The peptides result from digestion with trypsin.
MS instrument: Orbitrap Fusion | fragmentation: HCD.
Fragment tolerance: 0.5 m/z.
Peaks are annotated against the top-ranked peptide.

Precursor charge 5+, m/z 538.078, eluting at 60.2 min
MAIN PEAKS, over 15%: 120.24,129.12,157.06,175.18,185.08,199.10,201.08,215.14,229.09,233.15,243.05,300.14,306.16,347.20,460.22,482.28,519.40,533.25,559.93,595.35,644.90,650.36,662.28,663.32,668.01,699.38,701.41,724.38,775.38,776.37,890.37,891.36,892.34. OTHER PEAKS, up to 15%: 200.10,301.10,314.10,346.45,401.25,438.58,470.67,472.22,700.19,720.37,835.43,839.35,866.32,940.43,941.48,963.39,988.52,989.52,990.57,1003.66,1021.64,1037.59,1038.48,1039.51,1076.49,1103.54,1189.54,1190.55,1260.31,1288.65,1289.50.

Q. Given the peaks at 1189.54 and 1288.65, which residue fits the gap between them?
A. Observed 99.11, residue mass 99.07, matched to valine (V).

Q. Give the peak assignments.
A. 157.06 y1-H2O+; 595.35 b10++; 644.90 b11++; 519.40 y8++; 185.08 b2-H2O+; 775.38 b13++; 175.18 y1+; 559.93 b9++; 201.08 y3++; 701.41 b12++; 120.24 F immonium; 724.38 y5+; 940.43 y7+; 470.67 y7++; 839.35 y6+; 438.58 b7++; 720.37 b6+; 401.25 y3+; 1037.59 y8+; 941.48 y7+ isotope; 1189.54 b10+; 1288.65 b11+; 1289.50 b11+ isotope

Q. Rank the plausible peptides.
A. MAHQHDRLEAVIFTPTDWHLLR
Match confidence: secure

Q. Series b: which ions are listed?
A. b6, b7, b9, b10, b11, b12 and b13.

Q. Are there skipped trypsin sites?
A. Yes, 1; the enzyme did not cut after R7.

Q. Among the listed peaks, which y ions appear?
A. y1, y3, y5, y6, y7 and y8.